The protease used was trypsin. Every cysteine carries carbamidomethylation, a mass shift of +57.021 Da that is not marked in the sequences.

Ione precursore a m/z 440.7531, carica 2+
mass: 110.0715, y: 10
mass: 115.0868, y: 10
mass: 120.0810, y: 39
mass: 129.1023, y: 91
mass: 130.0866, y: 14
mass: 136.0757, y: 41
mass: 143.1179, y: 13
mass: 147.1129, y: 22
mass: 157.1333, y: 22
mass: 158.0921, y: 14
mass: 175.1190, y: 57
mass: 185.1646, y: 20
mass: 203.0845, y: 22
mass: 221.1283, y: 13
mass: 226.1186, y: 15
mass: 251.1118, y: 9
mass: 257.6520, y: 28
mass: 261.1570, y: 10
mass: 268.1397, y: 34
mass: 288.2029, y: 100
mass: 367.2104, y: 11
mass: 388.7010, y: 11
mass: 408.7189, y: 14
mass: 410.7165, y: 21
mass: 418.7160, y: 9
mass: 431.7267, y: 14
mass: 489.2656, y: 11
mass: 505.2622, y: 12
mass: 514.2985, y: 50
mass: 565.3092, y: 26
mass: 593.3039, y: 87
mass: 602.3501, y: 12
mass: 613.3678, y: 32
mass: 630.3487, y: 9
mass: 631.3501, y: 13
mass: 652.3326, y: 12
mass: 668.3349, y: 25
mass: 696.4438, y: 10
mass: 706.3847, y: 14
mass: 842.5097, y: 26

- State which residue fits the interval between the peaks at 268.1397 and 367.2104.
  The residue matching the gap of 99.0707 is valine (V), residue mass 99.0684.

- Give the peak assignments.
  175.1190 = y1 +R, 288.2029 = y2 +L, 514.2985 = y4 +PE, 257.6520 = y4^2+, 613.3678 = y5 +V, 268.1397 = b2 +[Gln->pyro-Glu]-QR, 367.2104 = b3 +V, 593.3039 = b5 +PE, 706.3847 = b6 +L, 158.0921 = y1-NH3, 251.1118 = b2-NH3, 565.3092 = a5

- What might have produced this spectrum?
  [Gln->pyro-Glu]-QRVPELR - strong

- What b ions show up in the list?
  b2, b3, b5 and b6.